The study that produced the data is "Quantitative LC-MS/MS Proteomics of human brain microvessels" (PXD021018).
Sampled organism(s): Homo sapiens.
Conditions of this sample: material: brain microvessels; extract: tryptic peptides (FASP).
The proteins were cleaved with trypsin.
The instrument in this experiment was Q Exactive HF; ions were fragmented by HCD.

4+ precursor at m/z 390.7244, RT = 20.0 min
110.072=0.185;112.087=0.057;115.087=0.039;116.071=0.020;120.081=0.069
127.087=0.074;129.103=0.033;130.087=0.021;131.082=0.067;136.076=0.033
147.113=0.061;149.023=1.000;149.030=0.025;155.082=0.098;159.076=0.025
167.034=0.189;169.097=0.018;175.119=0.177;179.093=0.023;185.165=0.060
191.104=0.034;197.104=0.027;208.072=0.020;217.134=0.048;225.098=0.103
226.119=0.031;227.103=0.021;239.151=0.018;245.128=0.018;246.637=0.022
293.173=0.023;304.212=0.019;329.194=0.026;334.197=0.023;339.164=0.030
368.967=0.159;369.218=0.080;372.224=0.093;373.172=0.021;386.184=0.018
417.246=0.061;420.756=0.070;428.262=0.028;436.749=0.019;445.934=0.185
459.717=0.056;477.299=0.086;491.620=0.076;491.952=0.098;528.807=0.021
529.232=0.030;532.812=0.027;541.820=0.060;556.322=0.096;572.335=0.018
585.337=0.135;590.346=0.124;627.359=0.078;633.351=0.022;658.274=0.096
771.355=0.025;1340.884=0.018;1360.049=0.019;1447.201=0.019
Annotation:
| m/z | ion |
|---|---|
| 110.07 | Imm-H |
| 112.09 | Imm-R-NH3 |
| 175.12 | y1 |
| 191.10 | b3²⁺ |
| 197.10 | a2 |
| 225.10 | b2 |
| 293.17 | y5²⁺ |
| 368.97 | y12⁴⁺ |
| 369.22 | y12⁴⁺ isotope |
| 417.25 | y3 |
| 420.76 | y7²⁺ |
| 445.93 | y11³⁺ |
| 477.30 | y8²⁺ |
| 491.62 | y12³⁺ |
| 491.95 | y12³⁺ isotope |
| 532.81 | y9-H2O²⁺ |
| 541.82 | y9²⁺ |
| 585.34 | y5 |
| 590.35 | y10²⁺ |
Proposed peptide: SHRPELVRPALER, 0.99
Molecular formula: C67H114N24O19 | Error: -0.5 ppm | Share of listed intensity explained: 39% | Backbone bonds with an ion: 9 of 12 | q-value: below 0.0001 | Measured neutral mass: 1558.868 Da | Cleavage: one end was not made by the enzyme | Residues whose order the peaks leave open: V7-R8, P9-A10, L11-E12